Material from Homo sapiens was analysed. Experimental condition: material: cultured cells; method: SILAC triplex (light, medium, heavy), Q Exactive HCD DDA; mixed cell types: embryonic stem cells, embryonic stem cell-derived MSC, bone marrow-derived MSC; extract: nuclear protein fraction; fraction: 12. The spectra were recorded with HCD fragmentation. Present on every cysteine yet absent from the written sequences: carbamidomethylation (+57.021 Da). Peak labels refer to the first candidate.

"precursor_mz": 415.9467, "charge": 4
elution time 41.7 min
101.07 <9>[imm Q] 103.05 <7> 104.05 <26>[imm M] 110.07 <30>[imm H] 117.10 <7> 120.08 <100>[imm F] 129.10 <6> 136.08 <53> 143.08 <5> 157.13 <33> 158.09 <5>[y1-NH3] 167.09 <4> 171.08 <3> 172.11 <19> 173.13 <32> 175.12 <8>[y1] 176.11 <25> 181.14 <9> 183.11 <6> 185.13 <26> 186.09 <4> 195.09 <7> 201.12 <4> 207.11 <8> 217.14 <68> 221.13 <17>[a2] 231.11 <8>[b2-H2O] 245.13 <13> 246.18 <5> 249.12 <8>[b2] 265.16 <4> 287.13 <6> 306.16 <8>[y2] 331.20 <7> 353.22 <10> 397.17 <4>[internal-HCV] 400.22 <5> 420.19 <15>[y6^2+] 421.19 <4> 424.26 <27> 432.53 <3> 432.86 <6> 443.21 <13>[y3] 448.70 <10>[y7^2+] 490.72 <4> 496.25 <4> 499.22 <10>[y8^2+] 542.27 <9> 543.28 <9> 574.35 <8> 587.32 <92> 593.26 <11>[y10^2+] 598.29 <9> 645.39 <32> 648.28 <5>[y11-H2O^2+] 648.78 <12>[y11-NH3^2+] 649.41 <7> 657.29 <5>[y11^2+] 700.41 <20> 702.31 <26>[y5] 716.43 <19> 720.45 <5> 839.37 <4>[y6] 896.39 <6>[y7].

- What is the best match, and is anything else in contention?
  FTVQSTTGHCVHMR
Confidence in the match: secure, 99%
Next best: none close

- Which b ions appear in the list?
  b2.

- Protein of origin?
  Heterogeneous nuclear ribonucleoprotein F (HNRNPF, P52597), residues 281 to 294.

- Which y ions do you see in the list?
  y1, y2, y3, y5, y6, y7, y8, y10 and y11.